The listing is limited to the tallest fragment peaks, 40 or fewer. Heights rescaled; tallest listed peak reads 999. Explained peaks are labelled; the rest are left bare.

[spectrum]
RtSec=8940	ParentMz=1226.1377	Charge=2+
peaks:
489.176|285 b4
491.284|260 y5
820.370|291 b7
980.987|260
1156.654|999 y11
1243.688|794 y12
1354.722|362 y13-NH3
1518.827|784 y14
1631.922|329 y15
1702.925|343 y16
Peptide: ETEEFIALFQSPELVQVGSSLK
Match probability: 90%
Modified residues: none | Molecular formula: C111H175N25O37 | Calculated mass: 2450.2581 Da | Error: +1.1 ppm | Explained intensity: 94% | Bonds covered: 7 of 21 | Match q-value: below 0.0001 | Source protein: 3'(2'),5'-bisphosphate nucleotidase 1 (CHLRE_08g376100v5, A0A2K3DHQ7) | Residues: 195-216 | Species: Chlamydomonas reinhardtii | Measured neutral mass: 2450.261 Da | Residues whose order the peaks leave open: E1-E4, F5-I6, F9-Q10, P12-V17, G18-K22

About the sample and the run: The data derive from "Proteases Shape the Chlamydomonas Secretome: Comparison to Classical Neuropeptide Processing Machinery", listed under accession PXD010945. The origin of the sample is Chlamydomonas reinhardtii. The sample: material: soluble secretome of mating gametes; extract: SDS-PAGE gel slice, tryptic digest. enzyme=trypsin. Note that the instrument was Orbitrap Fusion.